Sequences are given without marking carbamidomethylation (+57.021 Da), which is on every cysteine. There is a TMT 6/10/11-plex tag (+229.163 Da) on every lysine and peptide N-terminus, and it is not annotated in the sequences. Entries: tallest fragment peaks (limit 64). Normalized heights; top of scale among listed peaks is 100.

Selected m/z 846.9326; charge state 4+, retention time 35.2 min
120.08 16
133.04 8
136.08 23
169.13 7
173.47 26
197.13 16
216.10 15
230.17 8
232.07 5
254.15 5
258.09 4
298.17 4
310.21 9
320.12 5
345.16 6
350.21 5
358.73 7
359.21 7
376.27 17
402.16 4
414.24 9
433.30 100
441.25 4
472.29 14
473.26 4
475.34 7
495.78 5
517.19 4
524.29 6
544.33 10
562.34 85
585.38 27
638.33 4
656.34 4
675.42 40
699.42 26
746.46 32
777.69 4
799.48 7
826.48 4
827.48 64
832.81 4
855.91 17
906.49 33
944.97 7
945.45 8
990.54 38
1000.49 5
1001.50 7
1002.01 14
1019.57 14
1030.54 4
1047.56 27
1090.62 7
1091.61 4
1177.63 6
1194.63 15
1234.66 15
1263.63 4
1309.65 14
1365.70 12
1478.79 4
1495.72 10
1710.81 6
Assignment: ELLNQYGFDGENTPVIMGSALCALEGK 0.99
Modified residues: only the fixed ones
Chemical formula: C143[13C]8H240N34[15N]2O47S2
Monoisotopic mass: 3383.7147 Da
Protein: Elongation factor Tu (CTHT_0065730, G0SGB5)
Residues: 198-224
Measured neutral mass: 3383.701 Da
Order not shown by the fragments: G10-E11, N12-T13, P14-V15, S19-A20
Marked peaks: immonium F (120.08), immonium C(cam) (133.04), immonium Y (136.08), int PV-CO (169.13), int PV (197.13), int NT (216.10), whole tag (230.17), int CA (232.07), int TPV (298.17), int PVI (310.21), int GFD (320.12), int ALC (345.16), b1 (359.21), y1 (376.27), int GENT (402.16), y2 (433.30), int PVIM (441.25), b2 (472.29), y3-H2O (544.33), y3 (562.34), b3 (585.38), y4 (675.42), b4 (699.42), y5 (746.46), a5 (799.48), b5 (827.48), y6 (906.49), b6 (990.54), y17-NH3²⁺ (1001.50), y17-NH3²⁺ iso1 (1002.01), y7 (1019.57), b7-NH3 (1030.54), b7 (1047.56), y9 (1177.63), b8 (1194.63), y10 (1234.66), b9 (1309.65), y11 (1365.70), y12 (1478.79), b11 (1495.72), b13 (1710.81)

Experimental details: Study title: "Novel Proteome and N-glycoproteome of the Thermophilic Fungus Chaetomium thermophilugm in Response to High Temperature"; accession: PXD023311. The analysed material came from Thermochaetoides thermophila. Sample conditions: strain: CGMCC 3.17990; material: mycelium; medium: CCM medium; time: 3 days growth; temperature: 30, 50 and 55 °C mixed in one TMT set; fraction: 7. enzyme=trypsin. The measurements used Q Exactive Plus as the mass spectrometer and HCD for fragmentation.